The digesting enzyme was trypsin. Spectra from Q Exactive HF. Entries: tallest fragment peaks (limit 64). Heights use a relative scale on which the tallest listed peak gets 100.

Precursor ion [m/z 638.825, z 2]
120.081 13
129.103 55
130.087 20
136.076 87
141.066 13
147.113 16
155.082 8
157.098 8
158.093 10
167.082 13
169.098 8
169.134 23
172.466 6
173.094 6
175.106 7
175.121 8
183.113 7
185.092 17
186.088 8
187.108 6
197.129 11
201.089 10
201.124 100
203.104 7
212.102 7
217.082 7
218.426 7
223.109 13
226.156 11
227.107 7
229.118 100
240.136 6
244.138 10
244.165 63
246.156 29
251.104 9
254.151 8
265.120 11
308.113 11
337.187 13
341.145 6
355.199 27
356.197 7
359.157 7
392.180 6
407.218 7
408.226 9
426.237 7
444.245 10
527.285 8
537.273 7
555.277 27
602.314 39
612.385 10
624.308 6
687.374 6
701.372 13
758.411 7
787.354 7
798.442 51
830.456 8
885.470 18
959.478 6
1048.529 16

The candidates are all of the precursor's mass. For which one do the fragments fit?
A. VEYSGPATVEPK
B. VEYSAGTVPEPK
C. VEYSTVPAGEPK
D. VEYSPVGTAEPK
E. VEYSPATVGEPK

Result: D, VEYSPVGTAEPK.

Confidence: high
Assigned peaks:
ion	m/z
y1-H2O+	129.103
y1-NH3+	130.087
imm. Y	136.076
y1+	147.113
int. VG	157.098
int. SP-H2O	167.082
int. PV-CO	169.134
int. SP	185.092
int. PV	197.129
int. AE	201.089
a2+	201.124
int. YS-CO	223.109
y2-H2O+	226.156
b2+	229.118
y2+	244.165
int. YS	251.104
int. PVG	254.151
y3-H2O+	355.199
int. GTAE	359.157
b3+	392.180
y4-H2O+	426.237
y4+	444.245
y5-H2O+	527.285
int. PVGTAE	555.277
y6+	602.314
y7+	701.372
y8+	798.442
y9+	885.470
y10+	1048.529